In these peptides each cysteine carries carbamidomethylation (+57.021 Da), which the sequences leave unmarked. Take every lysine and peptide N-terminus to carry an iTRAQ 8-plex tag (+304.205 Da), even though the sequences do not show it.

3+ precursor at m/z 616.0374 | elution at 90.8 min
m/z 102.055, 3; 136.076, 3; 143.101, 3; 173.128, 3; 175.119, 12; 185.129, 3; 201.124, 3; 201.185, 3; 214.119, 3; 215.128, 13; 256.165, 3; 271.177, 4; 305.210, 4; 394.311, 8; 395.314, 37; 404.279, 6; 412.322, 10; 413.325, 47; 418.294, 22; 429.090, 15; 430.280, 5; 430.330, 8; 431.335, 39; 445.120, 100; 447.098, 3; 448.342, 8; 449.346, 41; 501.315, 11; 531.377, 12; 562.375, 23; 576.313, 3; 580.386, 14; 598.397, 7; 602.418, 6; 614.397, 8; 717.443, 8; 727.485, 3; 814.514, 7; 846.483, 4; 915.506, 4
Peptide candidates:
#1 LIADESVSLLAAALR (confidence 0.99)
PTMs: only the fixed ones | Elemental formula: C75[13C]7H144N21[15N]O25 | Calculated monoisotopic mass: 1845.0878 Da | Precursor error: +1.4 ppm | Cleavages seen: 11 of 14 | Source protein: Monofunctional C1-tetrahydrofolate synthase, mitochondrial (Mthfd1l, B2GUZ3) | Order taken from the database: S6-V7, A12-L14
Ions assigned: 418.294 is b1, 531.377 is b2, 175.119 is y1, 501.315 is y5, 717.443 is b4, 614.397 is y6, 814.514 is y8, 602.418 is b3, 430.280 is y4, 271.177 is y2-NH3, 915.506 is b6-H2O, 305.210 is intact tag, 846.483 is b5, 256.165 is internal LAA, 102.055 is Imm-E, 727.485 is y7, 214.119 is internal AAA

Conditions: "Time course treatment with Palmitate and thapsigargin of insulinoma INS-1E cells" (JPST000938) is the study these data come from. The sample material stems from Rattus rattus. The sample: material: INS-1E insulinoma cells; strain: INS-1E. The sample was digested using trypsin. Instrument: LTQ Orbitrap Velos, HCD.